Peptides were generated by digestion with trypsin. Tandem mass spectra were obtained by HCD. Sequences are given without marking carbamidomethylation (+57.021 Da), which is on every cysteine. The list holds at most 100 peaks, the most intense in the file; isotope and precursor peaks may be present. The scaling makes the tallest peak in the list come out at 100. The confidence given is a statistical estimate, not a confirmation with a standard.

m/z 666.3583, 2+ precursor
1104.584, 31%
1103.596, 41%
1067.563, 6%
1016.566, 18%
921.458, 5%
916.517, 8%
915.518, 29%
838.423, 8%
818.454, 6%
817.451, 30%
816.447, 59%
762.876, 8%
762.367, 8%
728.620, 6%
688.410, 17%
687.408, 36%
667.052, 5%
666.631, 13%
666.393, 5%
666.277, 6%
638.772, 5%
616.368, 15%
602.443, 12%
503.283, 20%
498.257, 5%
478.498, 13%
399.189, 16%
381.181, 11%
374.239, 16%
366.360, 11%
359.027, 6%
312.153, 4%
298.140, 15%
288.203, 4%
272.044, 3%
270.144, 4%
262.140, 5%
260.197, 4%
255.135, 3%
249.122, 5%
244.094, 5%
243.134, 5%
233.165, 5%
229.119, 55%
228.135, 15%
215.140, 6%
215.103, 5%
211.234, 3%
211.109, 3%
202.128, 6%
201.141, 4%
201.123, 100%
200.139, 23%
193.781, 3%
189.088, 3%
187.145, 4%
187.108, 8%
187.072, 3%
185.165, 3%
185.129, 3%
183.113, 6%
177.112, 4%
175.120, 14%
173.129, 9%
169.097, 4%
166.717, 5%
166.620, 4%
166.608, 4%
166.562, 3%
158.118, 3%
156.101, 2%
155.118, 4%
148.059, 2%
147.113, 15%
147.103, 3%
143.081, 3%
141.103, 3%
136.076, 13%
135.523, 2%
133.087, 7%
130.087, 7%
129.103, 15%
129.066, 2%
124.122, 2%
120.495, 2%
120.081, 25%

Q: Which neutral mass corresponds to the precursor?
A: It is 1330.702 Da, since (m/z − 1.00728) × 2 gives that value.

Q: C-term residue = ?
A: Lysine [K].

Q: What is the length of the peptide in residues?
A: A total of 12 residues.

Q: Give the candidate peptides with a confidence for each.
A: DLSTVEALQ(+0.98)NLK
Estimated probability: 0.98

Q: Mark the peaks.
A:
a2 201.12
y7 816.45
b2 229.12
y10 1103.60
y6 687.41
y7 iso1 817.45
y8 915.52
int(NL-CO) 200.14
y4 503.28
y9 1016.57
y6 iso1 688.41
b4-H2O 399.19
y3 374.24
y1 147.11
b3-H2O 298.14
int(NL) 228.14
y1-H2O 129.10
y5 616.37
y8 iso1 916.52
y1-NH3 130.09
y7 iso2 818.45
a2 iso1 202.13
int(LQ(+0.98)-CO) 215.14
int(LQ(+0.98)) 243.13
b5-H2O 498.26
int(Q(+0.98)N) 244.09
y2 260.20
int(NL-CO) iso1 201.14
int(ST) 189.09
b2-H2O 211.11
int(AL) 185.13

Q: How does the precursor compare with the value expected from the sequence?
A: The error is +3.0 ppm, given a calculated m/z of 666.3563.

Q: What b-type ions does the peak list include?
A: b2.

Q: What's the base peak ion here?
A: Ion: a2. m/z: 201.123. Corresponds to the first 2 residues (DL), charge 1+, minus CO.

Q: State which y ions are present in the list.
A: y1, y2, y3, y4, y5, y6, y7, y8, y9 and y10.